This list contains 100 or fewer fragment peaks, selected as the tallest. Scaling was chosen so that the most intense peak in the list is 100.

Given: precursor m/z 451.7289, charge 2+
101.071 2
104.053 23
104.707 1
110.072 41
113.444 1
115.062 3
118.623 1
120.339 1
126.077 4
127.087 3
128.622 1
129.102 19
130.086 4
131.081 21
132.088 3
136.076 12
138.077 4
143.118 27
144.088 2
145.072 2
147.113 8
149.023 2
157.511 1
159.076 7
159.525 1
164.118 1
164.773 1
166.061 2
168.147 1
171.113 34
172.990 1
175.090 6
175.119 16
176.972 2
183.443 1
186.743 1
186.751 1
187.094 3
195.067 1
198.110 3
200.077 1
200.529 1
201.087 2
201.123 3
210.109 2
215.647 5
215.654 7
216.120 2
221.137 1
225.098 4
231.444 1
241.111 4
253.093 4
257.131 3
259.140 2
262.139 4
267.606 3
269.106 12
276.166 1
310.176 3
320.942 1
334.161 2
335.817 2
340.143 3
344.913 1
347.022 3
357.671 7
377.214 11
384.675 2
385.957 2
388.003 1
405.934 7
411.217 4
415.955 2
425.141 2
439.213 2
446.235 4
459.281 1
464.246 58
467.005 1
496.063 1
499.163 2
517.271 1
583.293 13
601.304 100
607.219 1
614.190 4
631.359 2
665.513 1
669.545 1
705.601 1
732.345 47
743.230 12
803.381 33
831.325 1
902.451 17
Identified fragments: 175.119 [y1 +R] | 276.166 [y2 +T] | 377.214 [y3 +T] | 464.246 [y4 +S] | 601.304 [y5 +H] | 732.345 [y6 +M] | 803.381 [y7 +A] | 171.113 [b2 +VA] | 439.213 [b4 +MH] | 259.140 [y2-NH3] | 446.235 [y4-H2O] | 583.293 [y5-H2O] | 357.671 [y6-H2O 2+] | 143.118 [a2] | 411.217 [a4] | 902.451 [precursor] | 225.098 [int. HS] | 241.111 [int. MH-CO] | 269.106 [int. MH] | 340.143 [int. AMH] | 104.053 [M immonium] | 110.072 [H immonium]
Peptide call: VAMHSTTR
Confidence: 0.99
Elemental formula: C36H63N13O12S
Monoisotopic mass: 901.4440 Da
Mass error: -0.8 ppm
Bonds covered: 7 of 7
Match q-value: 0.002
Source protein: Small ribosomal subunit protein bS16 (rpsP, P74410)
Protein positions: 20-27
Protein's organism: Synechocystis sp.
Measured neutral mass: 901.443 Da
Termini: one end was not made by the enzyme

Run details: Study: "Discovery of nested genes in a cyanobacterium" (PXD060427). Sample species: Synechocystis sp. PCC 6803. Sample conditions: strain: PCC 6803 wild type; material: cells; genotype: wild type carrying rhamnose-inducible FLAG-tagged protein plasmid; medium: CD medium, high-density cultivation; time: 24 h after rhamnose induction; extract: anti-FLAG co-immunoprecipitation eluate. The enzyme used for digestion was trypsin. The peptides were measured on Q Exactive HF. Where isotope peaks gave a fragment's charge, it was converted to its singly charged m/z.